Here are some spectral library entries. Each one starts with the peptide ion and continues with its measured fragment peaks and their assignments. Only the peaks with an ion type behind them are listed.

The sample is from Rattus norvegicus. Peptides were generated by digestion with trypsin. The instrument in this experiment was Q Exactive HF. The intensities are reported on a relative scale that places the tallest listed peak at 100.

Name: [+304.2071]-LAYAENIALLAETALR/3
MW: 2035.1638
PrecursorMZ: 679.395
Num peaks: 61
136.076 10 Imm-Y
157.133 5 int(IA-CO)
158.092 2 y1-NH3
173.092 2 int(TA)
175.119 13 y1
185.128 5 int(IA)
199.180 2 int(LL-CO)
200.139 4 int(NI-CO)
201.087 10 int(AE)
226.082 8 int(EN-H2O)
227.175 2 int(LL)
228.134 2 int(NI)
235.108 1 int(AY)
244.093 7 int(EN)
271.176 5 y2-NH3
284.124 2 int(AET-H2O)
288.203 4 y2
297.119 2 int(AEN-H2O)
298.212 3 int(IAL)
299.171 2 int(NIA)
302.135 3 int(AET)
315.130 6 int(AEN)
342.213 2 y3-NH3
359.240 5 y3
364.150 1 int(YAE)
373.172 2 int(AETA)
390.303 2 a1
415.218 1 int(LAET)
418.298 11 b1
443.261 2 y4-NH3
460.287 14 y4
478.193 1 int(YAEN)
489.335 28 b2
571.319 2 y5-H2O
589.330 20 y5
624.404 4 a3
642.355 2 y6-H2O
643.340 1 y6-NH3
652.399 62 b3
660.367 56 y6
695.442 2 a4
723.436 71 b4
755.436 2 y7-H2O
773.451 57 y7
824.484 4 a5
852.478 68 b5
869.510 2 y8-NH3
886.535 49 y8
938.525 7 a6
948.505 4 b6-H2O
957.572 70 y9
966.521 100 b6
1051.609 3 a7
1061.593 2 b7-H2O
1070.656 6 y10
1079.605 23 b7
1133.616 5 b8-NH3
1150.641 12 b8
1184.699 5 y11
1246.703 1 b9-NH3
1263.729 2 b9
How sure: 99%

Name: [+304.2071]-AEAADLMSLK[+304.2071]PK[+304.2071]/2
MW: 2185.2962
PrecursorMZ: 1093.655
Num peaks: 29
305.214 17 tag ion
348.256 5 a1
376.251 17 b1
451.319 8 y1
505.293 22 b2
530.362 5 y2-H2O
548.372 100 y2
576.330 19 b3
633.425 5 int(SLK[+304.2071])
647.367 17 b4
762.394 65 b5
764.465 4 int(MSLK[+304.2071])
847.483 4 a6
875.478 43 b6
978.521 4 a7
980.673 37 y3
1006.518 39 b7
1075.540 15 b8-H2O
1178.641 3 a9
1180.789 28 y5
1188.624 19 b9-H2O
1206.635 12 b9
1311.829 17 y6
1424.913 29 y7
1539.939 9 y8
1610.942 7 a10
1638.936 94 b10
1682.014 10 y10
1811.057 5 y11
How sure: 99%